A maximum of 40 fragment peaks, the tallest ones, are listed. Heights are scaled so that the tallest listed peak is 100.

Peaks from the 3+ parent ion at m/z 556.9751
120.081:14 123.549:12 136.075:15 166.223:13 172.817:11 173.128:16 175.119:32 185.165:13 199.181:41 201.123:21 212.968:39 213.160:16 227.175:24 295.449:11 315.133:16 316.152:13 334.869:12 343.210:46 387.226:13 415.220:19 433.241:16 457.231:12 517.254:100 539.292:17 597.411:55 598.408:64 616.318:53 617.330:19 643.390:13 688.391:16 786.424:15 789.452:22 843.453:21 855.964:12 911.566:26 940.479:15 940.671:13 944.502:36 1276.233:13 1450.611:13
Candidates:
#1 LLDAQLATGGLVC[Propionamide]PAR (firm, 99%)
Elemental formula: C72H125N21O22S
Calculated monoisotopic mass: 1667.9029 Da
Error: +0.4 ppm
Explained intensity: 39%
Backbone bonds with an ion: 8 of 15
From protein: Epiplakin 1 (EPPK1, A0A3Q1LMV9)
Species: Bos taurus
Residues the ladder does not order: D3-A7, G10-L11, P14-A15
Annotated peaks:
120.081 14 n/a
123.549 12 n/a
136.075 15 n/a
166.223 13 n/a
172.817 11 n/a
173.128 16 n/a
175.119 32 y1
185.165 13 n/a
199.181 41 a2
201.123 21 n/a
212.968 39 n/a
213.160 16 n/a
227.175 24 b2
295.449 11 n/a
315.133 16 n/a
316.152 13 n/a
334.869 12 n/a
343.210 46 y3
387.226 13 n/a
415.220 19 n/a
433.241 16 n/a
457.231 12 n/a
517.254 100 y4
539.292 17 n/a
597.411 55 n/a
598.408 64 n/a
616.318 53 y5
617.330 19 n/a
643.390 13 n/a
688.391 16 n/a
786.424 15 y7
789.452 22 n/a
843.453 21 y8
855.964 12 n/a
911.566 26 n/a
940.479 15 n/a
940.671 13 n/a
944.502 36 y9
1276.233 13 n/a
1450.611 13 n/a

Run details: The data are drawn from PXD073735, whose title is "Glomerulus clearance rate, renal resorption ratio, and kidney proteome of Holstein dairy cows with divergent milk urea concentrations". Sample source (organism): Bos taurus. The sample: strain: German Holstein; material: kidney cortex and medulla; medium: total mixed ration, 15% crude protein. The peptides result from digestion with trypsin. Measured on Q Exactive HF.